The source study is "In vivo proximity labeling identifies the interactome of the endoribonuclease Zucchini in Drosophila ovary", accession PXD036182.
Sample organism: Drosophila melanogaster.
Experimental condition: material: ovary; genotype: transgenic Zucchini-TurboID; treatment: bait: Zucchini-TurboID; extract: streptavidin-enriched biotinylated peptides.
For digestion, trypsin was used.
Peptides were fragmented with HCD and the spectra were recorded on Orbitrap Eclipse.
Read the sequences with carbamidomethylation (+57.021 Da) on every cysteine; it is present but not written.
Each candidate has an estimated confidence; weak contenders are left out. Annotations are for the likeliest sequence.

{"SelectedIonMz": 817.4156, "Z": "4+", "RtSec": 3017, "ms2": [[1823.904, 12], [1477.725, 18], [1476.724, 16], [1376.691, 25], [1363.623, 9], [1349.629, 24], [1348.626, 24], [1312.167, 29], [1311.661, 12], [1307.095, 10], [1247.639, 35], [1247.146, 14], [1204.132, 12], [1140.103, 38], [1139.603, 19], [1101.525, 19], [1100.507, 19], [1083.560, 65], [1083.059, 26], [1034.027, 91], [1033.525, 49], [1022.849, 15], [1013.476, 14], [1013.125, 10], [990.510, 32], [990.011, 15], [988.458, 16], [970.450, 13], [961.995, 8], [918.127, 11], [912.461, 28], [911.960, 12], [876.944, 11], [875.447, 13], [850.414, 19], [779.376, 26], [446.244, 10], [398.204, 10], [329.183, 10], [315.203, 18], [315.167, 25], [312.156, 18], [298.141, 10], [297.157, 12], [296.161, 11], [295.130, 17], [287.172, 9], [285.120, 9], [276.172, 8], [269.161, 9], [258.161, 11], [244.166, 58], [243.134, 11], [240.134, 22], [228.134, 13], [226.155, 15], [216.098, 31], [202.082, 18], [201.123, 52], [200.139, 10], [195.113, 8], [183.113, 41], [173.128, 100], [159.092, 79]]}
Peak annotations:
173.13,a2+
1034.03,y19++ isotope
1083.56,y20++ isotope
244.17,y2+
201.12,b2+
1033.53,y19++
183.11,b2-H2O+
1140.10,y21++ isotope
1247.64,y23++ isotope
990.51,y18++ isotope
216.10,internal SQ
1312.17,y24++ isotope
912.46,y16++ isotope
779.38,y7+
1083.06,y20++
315.17,b4+
1349.63,y12+ isotope
1348.63,y12+
240.13,b3-H2O+
1100.51,y10+
850.41,y8+
1139.60,y21++
315.20,y3+
202.08,internal GGS
1477.73,y13+ isotope
1476.72,y13+
988.46,b10+
990.01,y18++
226.16,y2-H2O+
1247.15,y23++
1013.48,y9+
970.45,b10-H2O+
228.13,internal GVA
297.16,b4-H2O+
1311.66,y24++
911.96,y16++
243.13,internal LE
446.24,y4+
329.18,internal SQL
287.17,a4+
276.17,internal FK
Likeliest peptide: VTGGSLEESQLVSGVAFKKTFSYAGFEMAPK as its M+1 isotope
Chance of being right: 0.99
Other contenders: none
Modified residues: none
Bonds covered: 18 of 30
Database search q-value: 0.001
Measured neutral mass: 3265.633 Da (M+1 peak)
Residues the ladder does not order: V1-T2, S5-E7, S9-Q10, G14-V15, A16-K18, T20-F21, G25-E27, P30-K31